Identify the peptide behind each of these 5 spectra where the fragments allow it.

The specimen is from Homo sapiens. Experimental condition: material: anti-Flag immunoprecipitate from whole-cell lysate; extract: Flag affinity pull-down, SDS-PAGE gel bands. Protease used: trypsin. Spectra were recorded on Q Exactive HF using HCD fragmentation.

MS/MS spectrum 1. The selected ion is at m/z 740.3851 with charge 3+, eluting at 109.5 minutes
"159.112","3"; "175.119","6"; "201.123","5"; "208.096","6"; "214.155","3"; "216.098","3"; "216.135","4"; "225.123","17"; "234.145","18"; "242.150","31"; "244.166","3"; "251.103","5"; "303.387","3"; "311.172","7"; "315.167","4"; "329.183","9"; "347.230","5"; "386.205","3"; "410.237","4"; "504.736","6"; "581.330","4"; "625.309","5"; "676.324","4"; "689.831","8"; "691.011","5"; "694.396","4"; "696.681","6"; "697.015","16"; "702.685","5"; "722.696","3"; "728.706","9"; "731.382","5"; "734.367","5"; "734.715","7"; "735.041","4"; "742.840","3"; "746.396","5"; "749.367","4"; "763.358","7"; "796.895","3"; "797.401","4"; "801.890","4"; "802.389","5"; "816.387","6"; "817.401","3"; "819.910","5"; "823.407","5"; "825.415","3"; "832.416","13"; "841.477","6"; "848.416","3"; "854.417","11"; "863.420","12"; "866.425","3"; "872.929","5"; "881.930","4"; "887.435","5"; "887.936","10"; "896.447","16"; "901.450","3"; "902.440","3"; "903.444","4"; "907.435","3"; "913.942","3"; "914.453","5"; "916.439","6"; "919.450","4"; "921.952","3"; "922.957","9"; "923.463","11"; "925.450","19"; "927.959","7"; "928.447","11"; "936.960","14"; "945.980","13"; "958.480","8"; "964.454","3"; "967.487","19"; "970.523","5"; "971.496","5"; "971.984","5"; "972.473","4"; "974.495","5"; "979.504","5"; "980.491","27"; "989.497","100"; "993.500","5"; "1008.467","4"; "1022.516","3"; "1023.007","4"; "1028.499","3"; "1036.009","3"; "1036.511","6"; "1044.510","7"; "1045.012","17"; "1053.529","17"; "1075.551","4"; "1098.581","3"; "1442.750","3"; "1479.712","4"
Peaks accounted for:
234.145,y2 +SK
347.230,y3 +I
581.330,y5 +SF
970.523,y8 +EFI
1098.581,y9 +Q
689.831,y11++ +E(k)I
1479.712,y12 +T
796.895,y13++ +L
832.416,y14++ +A
896.447,y15++ +Q
945.980,y16++ +V
989.497,y17++ +S
1053.529,y18++ +Q
702.685,y18+++
242.150,b2 +LQ
329.183,b3 +S
841.477,b8
1008.467,b9 +E(k)
216.135,y2-H2O
823.407,y14-H2O++
887.435,y15-H2O++
887.936,y15-NH3++
936.960,y16-H2O++
980.491,y17-H2O++
1044.510,y18-H2O++
1045.012,y18-NH3++
225.123,b2-NH3
311.172,b3-H2O
410.237,b4-H2O
214.155,a2
734.367,precursor-H2O+++
734.715,precursor-NH3+++
201.123,int(IS)
216.098,int(QS)
315.167,int(QSV)
386.205,int(SVQA)
797.401,y13++ M+1
Suggested sequence: LQSVQALTEIQEFISFISK and a potassium ion in place of a proton (+37.956 Da), position not fixed by the fragments (0.90)
Observed mass: 2218.133 Da

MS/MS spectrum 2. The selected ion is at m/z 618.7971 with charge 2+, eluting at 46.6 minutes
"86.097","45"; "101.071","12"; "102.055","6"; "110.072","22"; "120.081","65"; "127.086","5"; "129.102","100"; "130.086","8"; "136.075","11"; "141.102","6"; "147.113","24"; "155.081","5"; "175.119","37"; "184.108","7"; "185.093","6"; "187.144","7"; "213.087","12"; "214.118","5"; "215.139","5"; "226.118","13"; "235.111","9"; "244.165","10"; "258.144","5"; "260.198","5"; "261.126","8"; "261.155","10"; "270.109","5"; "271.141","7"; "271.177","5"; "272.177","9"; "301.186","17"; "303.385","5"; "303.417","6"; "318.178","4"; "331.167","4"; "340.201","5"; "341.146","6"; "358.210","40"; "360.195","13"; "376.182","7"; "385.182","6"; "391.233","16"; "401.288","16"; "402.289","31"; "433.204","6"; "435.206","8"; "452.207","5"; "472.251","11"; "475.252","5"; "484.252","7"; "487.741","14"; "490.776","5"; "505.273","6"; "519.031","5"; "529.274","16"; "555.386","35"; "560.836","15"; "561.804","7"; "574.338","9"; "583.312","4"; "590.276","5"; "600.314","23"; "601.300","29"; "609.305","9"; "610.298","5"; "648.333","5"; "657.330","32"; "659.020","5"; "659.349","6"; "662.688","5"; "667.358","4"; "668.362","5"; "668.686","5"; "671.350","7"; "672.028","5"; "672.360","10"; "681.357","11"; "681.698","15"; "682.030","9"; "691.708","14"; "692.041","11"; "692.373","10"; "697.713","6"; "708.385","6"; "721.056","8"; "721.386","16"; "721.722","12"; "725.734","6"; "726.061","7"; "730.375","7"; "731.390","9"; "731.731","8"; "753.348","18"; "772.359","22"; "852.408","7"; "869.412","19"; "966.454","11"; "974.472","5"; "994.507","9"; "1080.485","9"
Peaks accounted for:
147.113,y1 +K
261.155,y2 +N
376.182,y3 +D
475.252,y4 +V
590.276,y5 +D
753.348,y6 +Y
852.408,y7 +V
966.454,y8 +N
1080.485,y9 +N
271.141,b2 +(cam)-VN
385.182,b3 +N
484.252,b4 +V
130.086,y1-NH3
129.102,a1
136.075,imm. Y
Suggested sequence: (cam)-VNNVYDVDNK (0.75); else something unlisted (0.25)
Observed mass: 1235.580 Da

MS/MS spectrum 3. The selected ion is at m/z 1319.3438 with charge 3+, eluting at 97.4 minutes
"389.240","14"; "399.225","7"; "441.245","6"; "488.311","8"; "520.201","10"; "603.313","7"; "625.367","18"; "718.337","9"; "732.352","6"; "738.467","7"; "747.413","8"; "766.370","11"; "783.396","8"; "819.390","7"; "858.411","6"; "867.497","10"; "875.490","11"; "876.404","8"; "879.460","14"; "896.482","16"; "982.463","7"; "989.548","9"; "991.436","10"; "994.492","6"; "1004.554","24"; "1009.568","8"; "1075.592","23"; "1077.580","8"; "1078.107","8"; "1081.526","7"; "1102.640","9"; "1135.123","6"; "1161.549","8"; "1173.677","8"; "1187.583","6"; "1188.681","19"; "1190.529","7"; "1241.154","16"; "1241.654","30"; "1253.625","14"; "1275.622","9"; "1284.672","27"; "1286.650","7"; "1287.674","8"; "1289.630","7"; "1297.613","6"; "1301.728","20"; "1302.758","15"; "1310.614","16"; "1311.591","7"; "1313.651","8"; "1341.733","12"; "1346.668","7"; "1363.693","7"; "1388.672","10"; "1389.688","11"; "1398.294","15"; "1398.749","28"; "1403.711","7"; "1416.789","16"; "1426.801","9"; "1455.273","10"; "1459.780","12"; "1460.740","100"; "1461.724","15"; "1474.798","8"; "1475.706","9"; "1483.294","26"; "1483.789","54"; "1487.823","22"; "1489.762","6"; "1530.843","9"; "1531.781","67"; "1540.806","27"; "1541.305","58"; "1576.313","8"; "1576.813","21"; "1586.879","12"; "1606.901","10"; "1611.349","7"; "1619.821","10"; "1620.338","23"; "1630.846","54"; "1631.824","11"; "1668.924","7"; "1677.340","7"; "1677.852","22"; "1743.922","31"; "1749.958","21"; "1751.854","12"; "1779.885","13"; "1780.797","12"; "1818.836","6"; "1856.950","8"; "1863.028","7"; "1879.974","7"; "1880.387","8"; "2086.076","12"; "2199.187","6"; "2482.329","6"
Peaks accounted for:
389.240,y3 +LEK
488.311,y4 +V
625.367,y5 +H
867.497,y7 +EI
1004.554,y8 +H
1075.592,y9 +A
1188.681,y10 +L
1416.789,y12 +DI
1487.823,y13 +A
1586.879,y14 +V
1749.958,y15 +Y
875.490,y15++
1863.028,y16 +I
1135.123,y19++ +DKY
1241.154,y21++ +PD
1284.672,y22++ +S
1483.294,y26++
1540.806,y27++ +N(deam)
1576.313,y28++ +A
1619.821,y29++ +S
1677.340,y30++ +D
399.225,b4
603.313,b6 +GF
718.337,b7 +D
876.404,b9 +SA
991.436,b10 +N(deam)
1161.549,b12 +GI
1388.672,b14 +NI
1475.706,b15 +S
1474.798,y26-NH3++
1531.781,y27-H2O++
1611.349,y29-NH3++
858.411,b9-H2O
1313.651,precursor-NH3+++
732.352,int(PDDKYI)
1241.654,y21++ M+1
1483.789,y26++ M+1
1541.305,y27++ M+1
1576.813,y28++ M+1
1677.852,y30++ M+1
Suggested sequence: VVAEGFDSAN(deam)GINISPDDKYIYVADILAHEIHVLEK (0.98)
Molecular formula: C179H275N43O58 | Observed mass: 3955.010 Da | Order taken from the database: V1-E4, G5-F6, G11-I12, N13-I14, P16-D17, D18-Y20, D25-I26, E30-I31, L34-K36

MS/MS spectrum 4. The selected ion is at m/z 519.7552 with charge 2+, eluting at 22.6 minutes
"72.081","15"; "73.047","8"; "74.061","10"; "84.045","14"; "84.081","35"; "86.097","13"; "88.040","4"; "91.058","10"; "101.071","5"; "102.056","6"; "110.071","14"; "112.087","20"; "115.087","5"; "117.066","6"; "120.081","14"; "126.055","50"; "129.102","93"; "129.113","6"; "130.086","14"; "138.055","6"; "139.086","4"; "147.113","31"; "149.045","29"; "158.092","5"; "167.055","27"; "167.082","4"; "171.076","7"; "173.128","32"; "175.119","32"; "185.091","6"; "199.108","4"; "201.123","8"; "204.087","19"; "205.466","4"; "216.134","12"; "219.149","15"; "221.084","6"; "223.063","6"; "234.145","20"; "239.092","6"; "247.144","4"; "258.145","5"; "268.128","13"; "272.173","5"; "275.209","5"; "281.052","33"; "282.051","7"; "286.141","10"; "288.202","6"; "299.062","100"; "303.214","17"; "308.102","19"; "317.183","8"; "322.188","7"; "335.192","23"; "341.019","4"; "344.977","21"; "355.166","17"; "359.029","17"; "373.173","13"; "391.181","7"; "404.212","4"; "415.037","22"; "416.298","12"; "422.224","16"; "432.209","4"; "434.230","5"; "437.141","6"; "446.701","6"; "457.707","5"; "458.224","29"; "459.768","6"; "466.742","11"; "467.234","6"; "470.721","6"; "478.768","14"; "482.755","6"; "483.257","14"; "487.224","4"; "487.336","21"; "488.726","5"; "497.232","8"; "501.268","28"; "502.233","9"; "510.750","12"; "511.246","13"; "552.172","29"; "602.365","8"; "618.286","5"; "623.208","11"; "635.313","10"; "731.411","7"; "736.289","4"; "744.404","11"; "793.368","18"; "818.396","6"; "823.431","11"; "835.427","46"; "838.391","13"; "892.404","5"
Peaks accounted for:
147.113,y1 +K
303.214,y2 +R
416.298,y3 +L
487.336,y4 +A
602.365,y5 +D
731.411,y6 +E
308.102,b2 +RC(triox)
437.141,b3 +E
552.172,b4 +D
623.208,b5 +A
736.289,b6 +L
446.701,b7++ +R
129.102,y1-H2O
130.086,y1-NH3
129.113,a1
510.750,precursor-H2O++
84.045,imm. E-H2O
84.081,imm. K-NH3
86.097,imm. L/I
88.040,imm. D
102.056,imm. E
112.087,imm. R-NH3
Suggested sequence: RC(triox)EDALRK (0.90)
Molecular formula: C39H71N15O16S | Observed mass: 1037.496 Da | Order taken from the database: R1-C2

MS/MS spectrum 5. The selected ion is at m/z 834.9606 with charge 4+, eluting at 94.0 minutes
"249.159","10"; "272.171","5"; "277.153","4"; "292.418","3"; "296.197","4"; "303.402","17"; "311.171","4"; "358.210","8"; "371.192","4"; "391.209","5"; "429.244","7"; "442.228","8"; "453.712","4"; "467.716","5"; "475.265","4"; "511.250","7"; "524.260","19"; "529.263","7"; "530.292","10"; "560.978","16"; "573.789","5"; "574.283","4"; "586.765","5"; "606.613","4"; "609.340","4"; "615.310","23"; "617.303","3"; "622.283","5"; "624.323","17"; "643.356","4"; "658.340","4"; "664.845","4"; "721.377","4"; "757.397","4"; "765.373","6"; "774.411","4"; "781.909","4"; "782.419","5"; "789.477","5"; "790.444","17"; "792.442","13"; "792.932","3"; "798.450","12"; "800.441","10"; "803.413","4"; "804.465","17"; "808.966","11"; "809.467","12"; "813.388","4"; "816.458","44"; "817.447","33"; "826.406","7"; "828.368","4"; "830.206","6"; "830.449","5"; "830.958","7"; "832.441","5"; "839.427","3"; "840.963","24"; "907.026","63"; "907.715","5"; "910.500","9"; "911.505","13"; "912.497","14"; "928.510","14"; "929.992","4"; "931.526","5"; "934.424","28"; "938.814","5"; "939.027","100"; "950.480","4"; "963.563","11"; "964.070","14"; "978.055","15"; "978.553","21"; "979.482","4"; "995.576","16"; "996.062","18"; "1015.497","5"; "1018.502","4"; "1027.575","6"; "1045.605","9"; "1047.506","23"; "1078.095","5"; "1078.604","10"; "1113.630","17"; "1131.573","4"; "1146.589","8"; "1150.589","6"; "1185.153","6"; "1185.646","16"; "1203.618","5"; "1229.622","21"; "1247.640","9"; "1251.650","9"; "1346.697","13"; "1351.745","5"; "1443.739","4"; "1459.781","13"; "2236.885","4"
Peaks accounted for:
792.442,y15++
840.963,y16++ +P
560.978,y16+++
939.027,y18++ +PV
995.576,y19++ +L
391.209,b3 +YAR
617.303,b5 +PE
934.424,b7 +WM
467.716,b7++
1047.506,b8 +I
524.260,b8++
1146.589,b9 +V
573.789,b9++
1247.640,b10 +T
624.323,b10++
1346.697,b11 +V
1459.781,b12 +L
808.966,y16-CH4SO++
832.441,y16-NH3++
907.026,y18-CH4SO++
1351.745,y25-NH3++
1229.622,b10-H2O
615.310,b10-H2O++
664.845,b11-H2O++
721.377,b12-H2O++
830.206,precursor-H2O++++
830.449,precursor-NH3++++
809.467,y16-CH4SO++ M+1
Suggested sequence: YARPEWMIVTVLPVPPLSVRPAVVM(ox)QGSAR as its M+1 isotope (0.90)
Molecular formula: C152H247N41O39S2 | Observed mass: 3335.813 Da (M+1 peak) | Order taken from the database: Y1-R3, P4-E5, W6-M7, P13-V14, P16-R30